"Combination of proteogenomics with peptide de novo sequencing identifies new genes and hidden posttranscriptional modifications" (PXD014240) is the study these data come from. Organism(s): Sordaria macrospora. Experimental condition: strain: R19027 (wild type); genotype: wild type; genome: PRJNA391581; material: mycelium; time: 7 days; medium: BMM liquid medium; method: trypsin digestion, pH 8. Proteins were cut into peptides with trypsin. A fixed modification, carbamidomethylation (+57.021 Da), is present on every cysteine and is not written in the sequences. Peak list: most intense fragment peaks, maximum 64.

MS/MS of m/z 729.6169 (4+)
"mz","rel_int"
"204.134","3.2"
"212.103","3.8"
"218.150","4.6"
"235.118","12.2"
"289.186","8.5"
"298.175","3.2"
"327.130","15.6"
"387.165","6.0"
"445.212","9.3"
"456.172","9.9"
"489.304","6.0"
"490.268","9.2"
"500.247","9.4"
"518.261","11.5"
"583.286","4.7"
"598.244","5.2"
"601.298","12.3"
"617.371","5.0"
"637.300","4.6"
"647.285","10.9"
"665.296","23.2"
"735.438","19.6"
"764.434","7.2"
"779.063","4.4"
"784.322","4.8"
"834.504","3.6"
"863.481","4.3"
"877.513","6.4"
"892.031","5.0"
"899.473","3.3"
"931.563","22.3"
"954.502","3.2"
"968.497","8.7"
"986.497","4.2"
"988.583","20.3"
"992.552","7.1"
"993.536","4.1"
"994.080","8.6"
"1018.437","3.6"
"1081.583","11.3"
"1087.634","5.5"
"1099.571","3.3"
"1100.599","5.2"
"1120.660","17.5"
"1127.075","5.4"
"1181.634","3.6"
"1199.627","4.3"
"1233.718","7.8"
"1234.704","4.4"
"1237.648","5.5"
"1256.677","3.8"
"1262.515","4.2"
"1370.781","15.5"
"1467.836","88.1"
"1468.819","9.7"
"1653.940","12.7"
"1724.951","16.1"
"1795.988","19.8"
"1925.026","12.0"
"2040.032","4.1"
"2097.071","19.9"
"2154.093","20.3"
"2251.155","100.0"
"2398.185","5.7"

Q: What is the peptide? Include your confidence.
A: YGPSLM(ox)PGGDEAAWPHIKDIFQSIAAK, almost certain, 99%

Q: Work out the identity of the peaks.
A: y_21 at 2251.155, y_13 at 1467.836, b_6 at 665.296, y_20 at 2154.093, y_19 at 2097.071, y_16 at 1795.988, y_15 at 1724.951, int. PGGD at 327.130, y_12 at 1370.781, b_6-CH4SO at 601.298, int. PH at 235.118, y_17 at 1925.026, b_5 at 518.261, b_6-H2O at 647.285, int. PGGDE at 456.172, b_5-H2O at 500.247, int. PSLM(ox) at 445.212, a_5 at 490.268, y_3 at 289.186, y_11 at 1233.718, y_7 at 764.434, y_9 at 992.552, y_8 at 877.513, y_5 at 489.304, b_4-H2O at 387.165, y_22 at 2398.185, a_6 at 637.300, y_2 at 218.150, y_18 at 2040.032, int. PGG at 212.103, int. PSL at 298.175, y_17-NH3(2+) at 954.502
Likely co-fragmented peptide: EAGFQTRPVLVGPVSFLALGK [z=3] - y_2 at 204.134, y_7 at 735.438, y_8 at 834.504, y_9 at 931.563, y_10 at 988.583